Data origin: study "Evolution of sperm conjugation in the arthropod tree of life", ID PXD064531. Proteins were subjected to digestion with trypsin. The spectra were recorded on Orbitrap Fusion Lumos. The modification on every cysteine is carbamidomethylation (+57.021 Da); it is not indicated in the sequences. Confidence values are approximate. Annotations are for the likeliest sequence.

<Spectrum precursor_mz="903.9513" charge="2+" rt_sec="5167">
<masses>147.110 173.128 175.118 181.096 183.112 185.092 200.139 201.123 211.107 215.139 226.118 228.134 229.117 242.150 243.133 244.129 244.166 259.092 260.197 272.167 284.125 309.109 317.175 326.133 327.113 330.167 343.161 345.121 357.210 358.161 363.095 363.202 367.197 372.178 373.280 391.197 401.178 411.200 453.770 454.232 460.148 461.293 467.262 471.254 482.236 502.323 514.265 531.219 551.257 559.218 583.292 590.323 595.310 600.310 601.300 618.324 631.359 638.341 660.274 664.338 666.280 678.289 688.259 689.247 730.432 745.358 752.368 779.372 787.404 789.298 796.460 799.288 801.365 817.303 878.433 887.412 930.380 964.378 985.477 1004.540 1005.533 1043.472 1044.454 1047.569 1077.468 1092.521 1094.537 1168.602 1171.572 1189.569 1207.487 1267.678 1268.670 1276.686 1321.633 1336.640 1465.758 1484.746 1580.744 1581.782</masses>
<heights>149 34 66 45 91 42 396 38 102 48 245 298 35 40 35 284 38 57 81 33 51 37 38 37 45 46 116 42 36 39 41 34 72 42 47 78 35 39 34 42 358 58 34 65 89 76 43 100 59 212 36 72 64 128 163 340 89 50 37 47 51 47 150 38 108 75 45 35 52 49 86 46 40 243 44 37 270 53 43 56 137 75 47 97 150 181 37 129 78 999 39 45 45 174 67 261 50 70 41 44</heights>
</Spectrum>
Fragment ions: 147.11 is y1 +K | 260.20 is y2 +L | 373.28 is y3 +L | 502.32 is y4 +E | 631.36 is y5 +E | 730.43 is y6 +V | 1092.52 is y9 +SCD | 1189.57 is y10 +P | 1336.64 is y11 +F | 228.13 is b2 +NL | 343.16 is b3 +D | 471.25 is b4 +K | 618.32 is b5 +F | 1077.47 is b9 | 1171.57 is y10-H2O | 211.11 is b2-NH3 | 326.13 is b3-NH3 | 454.23 is b4-NH3 | 600.31 is b5-H2O | 601.30 is b5-NH3 | 200.14 is a2 | 590.32 is a5 | 185.09 is int. PS | 201.12 is int. LD-CO | 215.14 is int. EL-CO | 229.12 is int. LD | 243.13 is int. EL | 244.13 is int. DK | 259.09 is int. EE | 327.11 is int. PSC-H2O | 345.12 is int. PSC | 357.21 is int. LDK | 358.16 is int. VEE | 363.10 is int. SCD | 372.18 is int. EEL | 391.20 is int. DKF | 460.15 is int. PSCD | 559.22 is int. PSCDV | 688.26 is int. PSCDVE
Plausible peptides:
- NLDKFPSCDVEELLK	very high, 99%
PTMs: only the fixed ones | Chemical formula: C79H127N19O27S | Monoisotopic mass: 1805.8870 Da | Backbone bonds with an ion: 11 of 14